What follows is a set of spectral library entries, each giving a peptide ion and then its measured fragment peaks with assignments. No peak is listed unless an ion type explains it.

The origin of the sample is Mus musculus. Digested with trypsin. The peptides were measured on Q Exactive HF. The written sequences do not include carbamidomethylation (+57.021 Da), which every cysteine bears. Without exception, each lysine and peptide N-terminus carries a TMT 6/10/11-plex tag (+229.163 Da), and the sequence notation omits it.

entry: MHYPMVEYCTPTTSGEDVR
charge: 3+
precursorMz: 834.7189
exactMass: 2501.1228
peakList:
- [102.056, 665, "imm E"]
- [110.072, 1636, "imm H"]
- [133.043, 669, "imm C(cam)"]
- [136.076, 5707, "imm Y"]
- [158.093, 886, "y1-NH3"]
- [171.113, 786, "int TP-CO"]
- [175.119, 4296, "y1"]
- [181.097, 1119, "int TP-H2O"]
- [199.108, 685, "int TP"]
- [201.106, 1279, "int PM-CO"]
- [229.101, 1830, "int PM"]
- [229.118, 552, "int VE"]
- [230.171, 5522, "intact tag"]
- [249.638, 438, "b2++"]
- [257.161, 580, "y2-NH3"]
- [274.188, 9638, "y2"]
- [328.169, 818, "int PMV"]
- [331.170, 3418, "b3++"]
- [333.216, 695, "a1"]
- [361.211, 2440, "b1"]
- [379.697, 4089, "b4++"]
- [389.215, 591, "y3"]
- [445.218, 4118, "b5++"]
- [457.212, 796, "int PMVE"]
- [470.275, 1470, "a2"]
- [494.752, 1194, "b6++"]
- [498.271, 8256, "b2"]
- [559.274, 1265, "b7++"]
- [633.339, 2500, "a3"]
- [661.334, 9999, "b3"]
- [763.359, 1060, "y7"]
- [864.407, 1019, "y8"]
- [889.429, 1605, "b5"]
- [960.502, 465, "a6"]
- [961.460, 4345, "y9"]
- [988.496, 540, "b6"]
- [1062.508, 810, "y10"]
- [1117.542, 716, "b7"]
- [1222.540, 646, "y11"]
Certainty: confident, 99%